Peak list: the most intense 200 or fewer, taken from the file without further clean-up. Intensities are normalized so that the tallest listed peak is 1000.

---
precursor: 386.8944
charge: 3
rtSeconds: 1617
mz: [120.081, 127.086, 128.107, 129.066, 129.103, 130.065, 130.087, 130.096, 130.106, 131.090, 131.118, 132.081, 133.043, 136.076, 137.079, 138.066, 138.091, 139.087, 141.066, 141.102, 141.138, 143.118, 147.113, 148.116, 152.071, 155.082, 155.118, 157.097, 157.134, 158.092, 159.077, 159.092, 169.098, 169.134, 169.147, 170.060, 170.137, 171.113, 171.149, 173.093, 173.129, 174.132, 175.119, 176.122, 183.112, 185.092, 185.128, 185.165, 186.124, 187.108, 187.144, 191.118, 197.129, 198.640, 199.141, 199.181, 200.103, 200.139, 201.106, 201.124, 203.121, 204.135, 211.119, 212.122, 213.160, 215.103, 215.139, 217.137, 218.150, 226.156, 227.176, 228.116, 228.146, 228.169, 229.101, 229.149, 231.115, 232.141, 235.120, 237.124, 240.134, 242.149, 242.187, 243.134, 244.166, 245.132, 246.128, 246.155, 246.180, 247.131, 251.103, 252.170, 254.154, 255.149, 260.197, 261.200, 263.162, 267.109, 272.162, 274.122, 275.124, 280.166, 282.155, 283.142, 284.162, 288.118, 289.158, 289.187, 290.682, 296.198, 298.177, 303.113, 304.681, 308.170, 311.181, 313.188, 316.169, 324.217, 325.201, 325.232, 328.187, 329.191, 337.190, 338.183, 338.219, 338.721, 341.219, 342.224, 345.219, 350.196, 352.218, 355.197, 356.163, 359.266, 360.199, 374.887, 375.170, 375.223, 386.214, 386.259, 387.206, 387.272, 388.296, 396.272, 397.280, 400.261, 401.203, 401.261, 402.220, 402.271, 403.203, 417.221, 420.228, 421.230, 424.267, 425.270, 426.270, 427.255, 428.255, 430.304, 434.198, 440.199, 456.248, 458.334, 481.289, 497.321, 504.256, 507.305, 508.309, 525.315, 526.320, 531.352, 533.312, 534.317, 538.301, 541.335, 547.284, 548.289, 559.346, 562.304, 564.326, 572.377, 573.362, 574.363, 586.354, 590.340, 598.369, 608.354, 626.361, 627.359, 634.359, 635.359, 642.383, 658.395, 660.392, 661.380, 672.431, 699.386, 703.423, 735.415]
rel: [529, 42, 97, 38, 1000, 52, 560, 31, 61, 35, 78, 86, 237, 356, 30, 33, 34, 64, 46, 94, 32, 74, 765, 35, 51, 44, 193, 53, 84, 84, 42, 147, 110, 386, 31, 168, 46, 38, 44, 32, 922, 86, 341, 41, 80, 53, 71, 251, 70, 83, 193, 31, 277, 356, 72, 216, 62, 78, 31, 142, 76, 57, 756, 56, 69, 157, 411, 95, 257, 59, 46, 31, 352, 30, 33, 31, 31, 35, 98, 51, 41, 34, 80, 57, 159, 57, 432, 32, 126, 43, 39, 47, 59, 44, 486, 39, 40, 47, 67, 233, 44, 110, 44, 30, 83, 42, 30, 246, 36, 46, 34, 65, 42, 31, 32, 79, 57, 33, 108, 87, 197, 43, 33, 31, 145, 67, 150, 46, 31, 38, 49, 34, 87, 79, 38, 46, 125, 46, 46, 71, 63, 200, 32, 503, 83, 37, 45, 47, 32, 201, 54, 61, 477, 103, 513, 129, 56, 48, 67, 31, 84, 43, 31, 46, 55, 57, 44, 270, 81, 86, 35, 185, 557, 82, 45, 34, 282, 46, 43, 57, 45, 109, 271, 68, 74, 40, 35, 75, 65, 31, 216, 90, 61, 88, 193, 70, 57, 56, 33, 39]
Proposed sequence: ARPVTTLC(cam)IK
Assignment confidence: near certain
Molecular formula: C50H91N15O14S; Calculated mass: 1157.6591 Da; Error: +2.0 ppm; Matched intensity: 36%; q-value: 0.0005; Neutral mass: 1157.661 Da
Fragment assignments: 129.103 is y1-H2O, 147.113 is y1, 211.119 is b2-NH3, 130.087 is y1-NH3, 533.312 is y4, 424.267 is b4, 396.272 is a4, 260.197 is y2, 420.228 is y3, 228.146 is b2, 507.305 is b5-H2O, 133.043 is Imm-C(cam), 634.359 is y5, 425.270 is b4 isotope, 375.170 is int TLC(cam), 280.166 is int PVT-H2O, 325.201 is b3, 421.230 is y3 isotope, 635.359 is y5 isotope, 525.315 is b5, 534.317 is y4 isotope, 508.309 is b5-H2O isotope, 242.187 is y2-H2O, 608.354 is b6-H2O, 626.361 is b6, 387.206 is int LC(cam)I, 254.154 is b5-H2O^2+, 497.321 is a5, 212.122 is b2-NH3 isotope, 426.270 is b4 2nd isotope, 403.203 is y3-NH3, 304.681 is b6-H2O^2+, 263.162 is b5^2+, 261.200 is y2 isotope, 131.090 is y1-NH3 isotope, 598.369 is a6, 526.320 is b5 isotope, 148.116 is y1 isotope, 298.177 is int PVT, 402.220 is y3-H2O, 311.181 is y8^3+, 229.149 is b2 isotope, 627.359 is b6 isotope, 308.170 is b3-NH3

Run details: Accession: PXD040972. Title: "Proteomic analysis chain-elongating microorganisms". Conditions of this sample: organism: Clostridium kluyveri-dominated enrichment culture; material: cell pellet; medium: mineral medium. The proteins had been digested by trypsin. Fragment spectra were generated by HCD and measured on Q Exactive.